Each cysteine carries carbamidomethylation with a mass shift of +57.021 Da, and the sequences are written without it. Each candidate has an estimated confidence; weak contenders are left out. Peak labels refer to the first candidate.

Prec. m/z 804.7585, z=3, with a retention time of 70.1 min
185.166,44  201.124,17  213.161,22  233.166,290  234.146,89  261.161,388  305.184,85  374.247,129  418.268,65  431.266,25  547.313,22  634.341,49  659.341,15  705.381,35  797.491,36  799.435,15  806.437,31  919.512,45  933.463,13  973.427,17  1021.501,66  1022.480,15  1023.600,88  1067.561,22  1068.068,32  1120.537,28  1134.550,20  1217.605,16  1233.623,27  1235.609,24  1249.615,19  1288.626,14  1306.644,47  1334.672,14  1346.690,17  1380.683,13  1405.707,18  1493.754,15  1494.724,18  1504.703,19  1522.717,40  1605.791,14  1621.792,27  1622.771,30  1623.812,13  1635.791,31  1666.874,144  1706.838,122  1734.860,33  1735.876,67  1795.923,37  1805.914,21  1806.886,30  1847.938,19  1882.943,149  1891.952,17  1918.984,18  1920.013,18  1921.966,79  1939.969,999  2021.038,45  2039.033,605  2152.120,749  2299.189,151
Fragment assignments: 234.15 = y2 +SK, 305.18 = y3 +A, 418.27 = y4 +L, 547.31 = y5 +E, 634.34 = y6 +S, 705.38 = y7 +A, 806.44 = y8 +T, 919.51 = y9 +L, 1666.87 = y15, 1795.92 = y16 +E, 1882.94 = y17 +S, 1939.97 = y18 +G, 2039.03 = y19 +V, 2152.12 = y20 +L, 2299.19 = y21 +F, 261.16 = b2 +IF, 374.25 = b3 +L, 201.12 = y4-NH3++, 933.46 = y17-NH3++, 1921.97 = y18-H2O, 2021.04 = y19-H2O, 1067.56 = y20-H2O++, 799.44 = b8-H2O, 233.17 = a2, 185.17 = internal LV-CO, 213.16 = internal LV, 1068.07 = y20-H2O++ iso1
Shortlist:
1. IFLVGSEALYREDLTASELASK	99%
Mods: none
Elemental formula: C108H174N26O36
Calculated monoisotopic mass: 2411.2584 Da
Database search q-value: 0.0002
Organism: Candida albicans

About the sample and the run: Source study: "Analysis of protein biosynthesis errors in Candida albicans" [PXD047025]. Sample from Candida albicans. The study develops mass spectrometry and bioinformatics pipelines to detect low-level amino acid misincorporation across the Candida albicans proteome. It compares a wild-type strain with an engineered strain that misincorporates leucine at high levels at CUG codons. Each lysate was split into 8 gel fractions, and the fractions were reinjected using exclusion lists. Experimental condition: strain: T0; genotype: wild type; material: cells; medium: YPD; time: exponential phase (OD 1.0-1.5). Digestion of the proteins employed trypsin. MS instrument: Q Exactive.